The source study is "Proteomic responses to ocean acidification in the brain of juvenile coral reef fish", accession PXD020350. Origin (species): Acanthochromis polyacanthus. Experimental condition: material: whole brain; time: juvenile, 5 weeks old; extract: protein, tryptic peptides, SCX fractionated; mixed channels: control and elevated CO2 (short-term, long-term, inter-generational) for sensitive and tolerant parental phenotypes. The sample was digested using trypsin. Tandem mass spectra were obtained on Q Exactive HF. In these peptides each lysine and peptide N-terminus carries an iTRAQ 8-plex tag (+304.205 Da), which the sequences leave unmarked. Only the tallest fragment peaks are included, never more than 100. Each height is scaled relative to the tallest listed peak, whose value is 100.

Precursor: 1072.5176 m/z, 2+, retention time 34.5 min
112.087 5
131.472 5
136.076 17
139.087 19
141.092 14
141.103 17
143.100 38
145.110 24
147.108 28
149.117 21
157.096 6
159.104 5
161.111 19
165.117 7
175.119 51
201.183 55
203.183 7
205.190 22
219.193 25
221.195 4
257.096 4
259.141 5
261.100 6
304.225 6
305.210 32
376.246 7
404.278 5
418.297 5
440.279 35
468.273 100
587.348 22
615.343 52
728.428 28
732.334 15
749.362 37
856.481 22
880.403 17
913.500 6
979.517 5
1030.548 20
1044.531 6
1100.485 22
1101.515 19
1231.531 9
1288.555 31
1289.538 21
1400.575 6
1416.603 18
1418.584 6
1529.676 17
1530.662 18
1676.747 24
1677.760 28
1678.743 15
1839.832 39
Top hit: YFLQGMGYMPSASMTR (prob. 0.65); or YFIQGMGYMPSASMTR (prob. 0.35)
Ion assignments for the leading candidate: 112.09 R-NH3 immonium, 136.08 Y immonium, 175.12 y1, 259.14 y2-NH3, 305.21 tag ion, 440.28 a1, 468.27 b1, 587.35 a2, 615.34 b2, 728.43 b3, 732.33 y7-NH3, 749.36 y7, 856.48 b4, 880.40 y8, 913.50 b5, 1044.53 b6, 1100.49 y10, 1231.53 y11, 1288.56 y12, 1416.60 y13, 1529.68 y14, 1676.75 y15, 1677.76 y15 isotope